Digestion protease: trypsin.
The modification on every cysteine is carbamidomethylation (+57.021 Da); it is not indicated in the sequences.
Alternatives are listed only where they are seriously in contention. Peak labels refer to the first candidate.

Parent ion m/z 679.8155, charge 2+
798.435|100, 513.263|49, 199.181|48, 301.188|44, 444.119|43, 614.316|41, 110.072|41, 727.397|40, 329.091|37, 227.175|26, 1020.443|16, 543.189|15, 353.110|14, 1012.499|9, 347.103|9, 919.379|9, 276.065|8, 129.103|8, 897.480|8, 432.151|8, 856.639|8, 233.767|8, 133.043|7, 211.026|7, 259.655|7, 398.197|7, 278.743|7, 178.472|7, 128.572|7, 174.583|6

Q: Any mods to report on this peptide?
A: No, there is none to report.

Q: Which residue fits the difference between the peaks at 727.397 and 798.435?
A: A difference of 71.038 is observed; it matches alanine (A), residue mass 71.037.

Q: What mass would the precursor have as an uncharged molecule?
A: It comes to 1357.616 Da, via (m/z − 1.00728) × 2.

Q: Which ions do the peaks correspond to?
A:
* 129.103 = y1-H2O
* 133.043 = imm. C(cam)
* 276.065 = int. CD
* 301.188 = y3
* 329.091 = b3-H2O
* 347.103 = b3
* 398.197 = y4-H2O
* 444.119 = b4-H2O
* 513.263 = y5
* 543.189 = b5-H2O
* 614.316 = y6
* 727.397 = y7
* 798.435 = y8

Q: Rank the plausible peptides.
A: EGCDVAITPDGPK (confidence 99%)

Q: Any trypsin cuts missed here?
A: No missed cleavages.

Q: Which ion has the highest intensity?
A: Peak at m/z 798.435, assigned y8: the last 8 residues (AITPDGPK), charge 1+.

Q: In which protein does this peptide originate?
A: DUF374 domain-containing protein (HPATCC43504_01474, A0AAD1DCL4, Helicobacter pylori), residues 118 to 130; it is shared, with other genes numbering 33.

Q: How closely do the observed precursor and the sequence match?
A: Calculation gives m/z 679.8165, hence an error of -1.4 ppm.